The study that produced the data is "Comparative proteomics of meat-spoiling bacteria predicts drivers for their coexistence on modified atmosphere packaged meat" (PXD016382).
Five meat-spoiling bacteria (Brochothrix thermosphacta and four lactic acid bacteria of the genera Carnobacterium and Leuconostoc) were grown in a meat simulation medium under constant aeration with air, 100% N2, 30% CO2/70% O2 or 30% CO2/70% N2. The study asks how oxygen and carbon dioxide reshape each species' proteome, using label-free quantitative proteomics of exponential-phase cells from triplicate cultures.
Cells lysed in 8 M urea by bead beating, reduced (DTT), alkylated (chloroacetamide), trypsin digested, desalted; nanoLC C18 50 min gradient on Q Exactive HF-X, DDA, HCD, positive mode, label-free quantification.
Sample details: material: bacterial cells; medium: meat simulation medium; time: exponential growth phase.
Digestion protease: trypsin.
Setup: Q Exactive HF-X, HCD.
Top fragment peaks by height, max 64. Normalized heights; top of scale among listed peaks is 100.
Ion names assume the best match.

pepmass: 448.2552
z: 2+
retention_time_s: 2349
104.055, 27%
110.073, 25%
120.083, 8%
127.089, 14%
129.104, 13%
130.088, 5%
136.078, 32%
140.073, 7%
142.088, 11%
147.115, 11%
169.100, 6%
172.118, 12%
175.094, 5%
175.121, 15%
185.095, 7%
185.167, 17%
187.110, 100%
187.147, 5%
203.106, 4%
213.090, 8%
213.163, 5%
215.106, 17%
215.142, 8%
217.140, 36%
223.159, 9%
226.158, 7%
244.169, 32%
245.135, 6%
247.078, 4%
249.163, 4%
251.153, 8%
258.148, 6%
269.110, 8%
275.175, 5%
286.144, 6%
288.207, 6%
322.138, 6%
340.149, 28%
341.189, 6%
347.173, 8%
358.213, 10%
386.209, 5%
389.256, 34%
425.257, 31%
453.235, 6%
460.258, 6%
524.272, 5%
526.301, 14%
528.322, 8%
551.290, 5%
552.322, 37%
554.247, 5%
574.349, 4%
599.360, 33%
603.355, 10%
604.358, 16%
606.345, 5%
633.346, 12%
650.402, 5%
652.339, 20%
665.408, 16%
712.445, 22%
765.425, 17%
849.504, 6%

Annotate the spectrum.
| m/z | ion |
|---|---|
| 175.121 | y1 |
| 288.207 | y2 |
| 389.256 | y3 |
| 552.322 | y4 |
| 665.408 | y5 |
| 213.090 | b2-18 |
| 203.106 | a2 |
| 136.078 | Y immonium |

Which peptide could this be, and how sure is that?
ETLYTIR
Estimated confidence: 98%
Competing matches: -